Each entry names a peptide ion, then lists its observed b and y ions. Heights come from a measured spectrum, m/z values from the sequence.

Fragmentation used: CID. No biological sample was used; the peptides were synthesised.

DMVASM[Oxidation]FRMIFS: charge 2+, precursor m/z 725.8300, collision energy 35
- x 247.075 | rel 1 | annotation b2
- x 253.118 | rel 11 | annotation y2
- x 346.143 | rel 3 | annotation b3
- x 366.202 | rel 1 | annotation y3
- x 417.180 | rel 2 | annotation b4
- x 474.228 | rel 1 | annotation y7(2+)
- x 477.712 | rel 2 | annotation b8(2+)
- x 497.243 | rel 3 | annotation y4
- x 504.212 | rel 1 | annotation b5
- x 543.232 | rel 6 | annotation b9(2+)
- x 553.262 | rel 3 | annotation y9(2+)
- x 599.774 | rel 30 | annotation b10(2+)
- x 602.796 | rel 3 | annotation y10(2+)
- x 651.248 | rel 7 | annotation b6
- x 653.344 | rel 5 | annotation y5
- x 668.317 | rel 2 | annotation y11(2+)
- x 673.309 | rel 100 | annotation b11(2+)
- x 798.316 | rel 3 | annotation b7
- x 800.412 | rel 7 | annotation y6
- x 947.448 | rel 1 | annotation y7
- x 954.417 | rel 7 | annotation b8
- x 1034.480 | rel 5 | annotation y8
- x 1085.458 | rel 8 | annotation b9
- x 1105.517 | rel 6 | annotation y9
- x 1198.542 | rel 47 | annotation b10
- x 1204.585 | rel 1 | annotation y10
- x 1345.610 | rel 1 | annotation b11

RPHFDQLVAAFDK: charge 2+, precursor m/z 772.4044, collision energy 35
- x 254.161 | rel 11 | annotation b2
- x 262.140 | rel 8 | annotation y2
- x 382.221 | rel 1 | annotation y7(2+)
- x 391.191 | rel 7 | annotation b6(2+)
- x 391.220 | rel 7 | annotation b3
- x 409.208 | rel 16 | annotation y3
- x 446.250 | rel 1 | annotation y8(2+)
- x 447.733 | rel 12 | annotation b7(2+)
- x 480.245 | rel 17 | annotation y4
- x 497.267 | rel 20 | annotation b8(2+)
- x 532.785 | rel 34 | annotation b9(2+)
- x 538.288 | rel 3 | annotation b4
- x 551.282 | rel 26 | annotation y5
- x 568.304 | rel 26 | annotation b10(2+)
- x 577.298 | rel 1 | annotation y10(2+)
- x 641.838 | rel 6 | annotation b11(2+)
- x 645.828 | rel 3 | annotation y11(2+)
- x 650.351 | rel 10 | annotation y6
- x 653.315 | rel 47 | annotation b5
- x 694.354 | rel 2 | annotation y12(2+)
- x 699.352 | rel 15 | annotation b12(2+)
- x 763.435 | rel 100 | annotation y7
- x 781.374 | rel 5 | annotation b6
- x 891.493 | rel 30 | annotation y8
- x 894.458 | rel 16 | annotation b7
- x 993.526 | rel 47 | annotation b8
- x 1006.520 | rel 4 | annotation y9
- x 1064.564 | rel 30 | annotation b9
- x 1135.601 | rel 38 | annotation b10
- x 1153.589 | rel 6 | annotation y10
- x 1282.669 | rel 25 | annotation b11
- x 1290.648 | rel 26 | annotation y11
- x 1387.700 | rel 6 | annotation y12
- x 1397.696 | rel 25 | annotation b12

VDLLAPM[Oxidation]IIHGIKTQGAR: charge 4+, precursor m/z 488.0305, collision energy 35
- x 152.092 | rel 1 | annotation y3(2+)
- x 175.119 | rel 1 | annotation y1
- x 215.103 | rel 5 | annotation b2
- x 216.122 | rel 1 | annotation y4(2+)
- x 246.156 | rel 1 | annotation y2
- x 258.492 | rel 1 | annotation y7(3+)
- x 266.646 | rel 1 | annotation y5(2+)
- x 277.500 | rel 1 | annotation y8(3+)
- x 303.178 | rel 1 | annotation y3
- x 323.186 | rel 1 | annotation y9(3+)
- x 328.187 | rel 8 | annotation b3
- x 387.235 | rel 1 | annotation y7(2+)
- x 415.746 | rel 1 | annotation y8(2+)
- x 431.236 | rel 1 | annotation y4
- x 441.271 | rel 7 | annotation b4
- x 447.587 | rel 1 | annotation y12(3+)
- x 479.938 | rel 65 | annotation y13(3+)
- x 503.617 | rel 100 | annotation y14(3+)
- x 506.962 | rel 1 | annotation b14(3+)
- x 512.308 | rel 7 | annotation b5
- x 532.284 | rel 1 | annotation y5
- x 541.312 | rel 56 | annotation y15(3+)
- x 549.648 | rel 1 | annotation b15(3+)
- x 560.315 | rel 1 | annotation b10(2+)
- x 579.006 | rel 39 | annotation y16(3+)
- x 588.826 | rel 1 | annotation b11(2+)
- x 592.334 | rel 1 | annotation b17(3+)
- x 597.359 | rel 1 | annotation y11(2+)
- x 609.361 | rel 1 | annotation b6
- x 617.349 | rel 12 | annotation y17(3+)
- x 660.379 | rel 1 | annotation y6
- x 670.877 | rel 1 | annotation y12(2+)
- x 709.415 | rel 1 | annotation b13(2+)
- x 719.403 | rel 2 | annotation y13(2+)
- x 754.922 | rel 1 | annotation y14(2+)
- x 756.396 | rel 1 | annotation b7
- x 759.939 | rel 1 | annotation b14(2+)
- x 773.463 | rel 1 | annotation y7
- x 823.969 | rel 1 | annotation b15(2+)
- x 830.484 | rel 1 | annotation y8
- x 869.480 | rel 1 | annotation b8
- x 982.564 | rel 1 | annotation b9
- x 1289.729 | rel 1 | annotation b12

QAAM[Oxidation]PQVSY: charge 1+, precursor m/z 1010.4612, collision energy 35
- x 368.182 | rel 1 | annotation y3
- x 418.175 | rel 8 | annotation b4
- x 496.240 | rel 1 | annotation y4
- x 515.228 | rel 5 | annotation b5
- x 593.293 | rel 100 | annotation y5
- x 643.287 | rel 7 | annotation b6
- x 740.328 | rel 14 | annotation y6
- x 742.355 | rel 42 | annotation b7
- x 811.365 | rel 17 | annotation y7
- x 829.387 | rel 24 | annotation b8
- x 882.403 | rel 1 | annotation y8

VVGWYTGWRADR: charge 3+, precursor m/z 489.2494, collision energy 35
- x 175.119 | rel 3 | annotation y1
- x 181.095 | rel 1 | annotation y3(2+)
- x 199.144 | rel 82 | annotation b2
- x 256.166 | rel 6 | annotation b3
- x 259.146 | rel 1 | annotation y4(2+)
- x 290.146 | rel 1 | annotation y2
- x 352.185 | rel 1 | annotation y5(2+)
- x 361.183 | rel 2 | annotation y3
- x 380.696 | rel 5 | annotation y6(2+)
- x 431.220 | rel 10 | annotation y7(2+)
- x 442.245 | rel 17 | annotation b4
- x 512.752 | rel 100 | annotation y8(2+)
- x 517.284 | rel 1 | annotation y4
- x 553.283 | rel 1 | annotation b9(2+)
- x 588.801 | rel 1 | annotation b10(2+)
- x 605.308 | rel 10 | annotation b5
- x 605.791 | rel 24 | annotation y9(2+)
- x 646.315 | rel 3 | annotation b11(2+)
- x 683.836 | rel 66 | annotation y11(2+)
- x 703.363 | rel 1 | annotation y5
- x 706.356 | rel 1 | annotation b6
- x 760.385 | rel 1 | annotation y6
- x 763.377 | rel 1 | annotation b7
- x 861.433 | rel 1 | annotation y7
- x 949.457 | rel 1 | annotation b8

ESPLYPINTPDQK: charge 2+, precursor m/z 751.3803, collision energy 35
- x 217.082 | rel 1 | annotation b2
- x 275.171 | rel 3 | annotation y2
- x 314.135 | rel 1 | annotation b3
- x 390.198 | rel 1 | annotation y3
- x 408.217 | rel 1 | annotation y7(2+)
- x 427.219 | rel 3 | annotation b4
- x 487.251 | rel 5 | annotation y4
- x 538.275 | rel 3 | annotation y9(2+)
- x 588.299 | rel 3 | annotation y5
- x 590.282 | rel 26 | annotation b5
- x 643.343 | rel 51 | annotation y11(2+)
- x 686.859 | rel 1 | annotation y12(2+)
- x 687.335 | rel 1 | annotation b6
- x 702.342 | rel 4 | annotation y6
- x 800.419 | rel 1 | annotation b7
- x 815.426 | rel 1 | annotation y7
- x 912.479 | rel 100 | annotation y8
- x 914.462 | rel 2 | annotation b8
- x 1015.509 | rel 2 | annotation b9
- x 1075.542 | rel 13 | annotation y9
- x 1112.562 | rel 1 | annotation b10
- x 1188.626 | rel 1 | annotation y10
- x 1227.589 | rel 3 | annotation b11
- x 1285.679 | rel 1 | annotation y11
- x 1355.648 | rel 1 | annotation b12
- x 1372.711 | rel 1 | annotation y12

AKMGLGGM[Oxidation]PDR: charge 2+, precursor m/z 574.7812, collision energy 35
- x 175.119 | rel 6 | annotation y1
- x 200.139 | rel 18 | annotation b2
- x 251.146 | rel 1 | annotation b5(2+)
- x 290.146 | rel 1 | annotation y2
- x 296.131 | rel 2 | annotation y5(2+)
- x 308.168 | rel 1 | annotation b7(2+)
- x 331.180 | rel 17 | annotation b3
- x 381.184 | rel 2 | annotation y7(2+)
- x 387.199 | rel 18 | annotation y3
- x 388.201 | rel 8 | annotation b4
- x 409.695 | rel 1 | annotation y8(2+)
- x 430.212 | rel 6 | annotation b9(2+)
- x 475.215 | rel 9 | annotation y9(2+)
- x 501.285 | rel 29 | annotation b5
- x 534.234 | rel 10 | annotation y4
- x 539.263 | rel 15 | annotation y10(2+)
- x 558.307 | rel 10 | annotation b6
- x 591.255 | rel 17 | annotation y5
- x 615.328 | rel 2 | annotation b7
- x 648.277 | rel 84 | annotation y6
- x 761.361 | rel 16 | annotation y7
- x 762.364 | rel 16 | annotation b8
- x 818.383 | rel 74 | annotation y8
- x 859.416 | rel 1 | annotation b9
- x 949.423 | rel 100 | annotation y9
- x 974.443 | rel 19 | annotation b10

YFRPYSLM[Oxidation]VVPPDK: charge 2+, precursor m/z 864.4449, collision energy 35
- x 262.140 | rel 1 | annotation y2
- x 311.139 | rel 1 | annotation b2
- x 359.193 | rel 8 | annotation y3
- x 401.212 | rel 1 | annotation y7(2+)
- x 456.245 | rel 89 | annotation y4
- x 464.240 | rel 1 | annotation b7(2+)
- x 467.240 | rel 5 | annotation b3
- x 501.270 | rel 1 | annotation y9(2+)
- x 555.314 | rel 5 | annotation y5
- x 564.293 | rel 1 | annotation b4
- x 582.802 | rel 1 | annotation y10(2+)
- x 587.292 | rel 5 | annotation b9(2+)
- x 631.328 | rel 2 | annotation y11(2+)
- x 636.826 | rel 5 | annotation b10(2+)
- x 654.382 | rel 3 | annotation y6
- x 685.352 | rel 3 | annotation b11(2+)
- x 709.379 | rel 9 | annotation y12(2+)
- x 727.356 | rel 1 | annotation b5
- x 791.392 | rel 3 | annotation b13(2+)
- x 801.417 | rel 10 | annotation y7
- x 814.388 | rel 4 | annotation b6
- x 914.502 | rel 1 | annotation y8
- x 927.472 | rel 1 | annotation b7
- x 1001.534 | rel 2 | annotation y9
- x 1074.508 | rel 2 | annotation b8
- x 1164.597 | rel 1 | annotation y10
- x 1173.576 | rel 7 | annotation b9
- x 1261.650 | rel 4 | annotation y11
- x 1272.645 | rel 100 | annotation b10
- x 1369.697 | rel 2 | annotation b11
- x 1417.751 | rel 1 | annotation y12
- x 1466.750 | rel 1 | annotation b12
- x 1564.819 | rel 1 | annotation y13
- x 1581.777 | rel 2 | annotation b13

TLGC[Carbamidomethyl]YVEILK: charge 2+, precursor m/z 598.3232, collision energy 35
- x 215.139 | rel 13 | annotation b2
- x 260.197 | rel 3 | annotation y2
- x 272.160 | rel 2 | annotation b3
- x 301.200 | rel 1 | annotation y5(2+)
- x 373.281 | rel 3 | annotation y3
- x 432.191 | rel 3 | annotation b4
- x 462.747 | rel 1 | annotation y7(2+)
- x 491.257 | rel 6 | annotation y8(2+)
- x 502.324 | rel 7 | annotation y4
- x 547.799 | rel 4 | annotation y9(2+)
- x 601.392 | rel 1 | annotation y5
- x 694.323 | rel 3 | annotation b6
- x 764.455 | rel 14 | annotation y6
- x 823.365 | rel 1 | annotation b7
- x 924.486 | rel 7 | annotation y7
- x 936.450 | rel 2 | annotation b8
- x 981.507 | rel 100 | annotation y8
- x 1049.534 | rel 4 | annotation b9
- x 1094.591 | rel 1 | annotation y9

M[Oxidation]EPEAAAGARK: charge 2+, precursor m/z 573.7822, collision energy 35
- x 251.658 | rel 1 | annotation y5(2+)
- x 277.085 | rel 18 | annotation b2
- x 287.177 | rel 1 | annotation y6(2+)
- x 303.214 | rel 4 | annotation y2
- x 322.696 | rel 1 | annotation y7(2+)
- x 374.138 | rel 4 | annotation b3
- x 374.251 | rel 4 | annotation y3
- x 431.272 | rel 13 | annotation y4
- x 435.743 | rel 93 | annotation y9(2+)
- x 500.265 | rel 5 | annotation y10(2+)
- x 500.729 | rel 5 | annotation b10(2+)
- x 502.310 | rel 14 | annotation y5
- x 503.181 | rel 9 | annotation b4
- x 644.384 | rel 18 | annotation y7
- x 645.255 | rel 11 | annotation b6
- x 716.292 | rel 5 | annotation b7
- x 773.313 | rel 6 | annotation b8
- x 773.426 | rel 6 | annotation y8
- x 844.351 | rel 2 | annotation b9
- x 870.479 | rel 100 | annotation y9
- x 999.522 | rel 2 | annotation y10
- x 1000.452 | rel 5 | annotation b10

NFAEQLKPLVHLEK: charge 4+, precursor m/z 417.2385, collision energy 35
- x 138.581 | rel 1 | annotation y2(2+)
- x 195.123 | rel 1 | annotation y3(2+)
- x 209.127 | rel 1 | annotation y5(3+)
- x 246.822 | rel 2 | annotation y6(3+)
- x 263.653 | rel 16 | annotation y4(2+)
- x 313.187 | rel 3 | annotation y5(2+)
- x 333.156 | rel 10 | annotation b3
- x 369.729 | rel 6 | annotation y6(2+)
- x 389.239 | rel 100 | annotation y3
- x 416.222 | rel 3 | annotation b7(2+)
- x 462.198 | rel 1 | annotation b4
- x 464.266 | rel 8 | annotation b12(3+)
- x 464.748 | rel 8 | annotation b8(2+)
- x 482.303 | rel 17 | annotation y8(2+)
- x 507.280 | rel 22 | annotation b13(3+)
- x 526.298 | rel 20 | annotation y4
- x 538.845 | rel 23 | annotation y9(2+)
- x 570.824 | rel 3 | annotation b10(2+)
- x 590.257 | rel 1 | annotation b5
- x 602.874 | rel 27 | annotation y10(2+)
- x 625.367 | rel 18 | annotation y5
- x 639.354 | rel 8 | annotation b11(2+)
- x 667.396 | rel 17 | annotation y11(2+)
- x 702.914 | rel 7 | annotation y12(2+)
- x 703.341 | rel 7 | annotation b6
- x 738.451 | rel 4 | annotation y6
- x 760.417 | rel 1 | annotation b13(2+)
- x 831.436 | rel 1 | annotation b7
- x 835.504 | rel 7 | annotation y7
- x 928.489 | rel 1 | annotation b8
- x 963.599 | rel 1 | annotation y8
- x 1076.683 | rel 1 | annotation y9

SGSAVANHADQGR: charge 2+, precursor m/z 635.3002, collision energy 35
- x 232.093 | rel 9 | annotation b3
- x 232.140 | rel 9 | annotation y2
- x 303.130 | rel 12 | annotation b4
- x 342.165 | rel 10 | annotation y6(2+)
- x 360.199 | rel 56 | annotation y3
- x 398.191 | rel 1 | annotation b9(2+)
- x 399.186 | rel 4 | annotation y7(2+)
- x 402.198 | rel 11 | annotation b5
- x 434.705 | rel 9 | annotation y8(2+)
- x 473.235 | rel 6 | annotation b6
- x 475.226 | rel 19 | annotation y4
- x 484.239 | rel 26 | annotation y9(2+)
- x 519.734 | rel 11 | annotation b11(2+)
- x 519.757 | rel 11 | annotation y10(2+)
- x 546.263 | rel 49 | annotation y5
- x 548.244 | rel 1 | annotation b12(2+)
- x 563.273 | rel 24 | annotation y11(2+)
- x 587.278 | rel 6 | annotation b7
- x 591.784 | rel 8 | annotation y12(2+)
- x 683.322 | rel 36 | annotation y6
- x 724.337 | rel 21 | annotation b8
- x 795.374 | rel 14 | annotation b9
- x 797.365 | rel 62 | annotation y7
- x 868.402 | rel 100 | annotation y8
- x 910.401 | rel 63 | annotation b10
- x 967.470 | rel 16 | annotation y9
- x 1038.460 | rel 11 | annotation b11
- x 1038.508 | rel 11 | annotation y10
- x 1095.481 | rel 4 | annotation b12
- x 1125.540 | rel 1 | annotation y11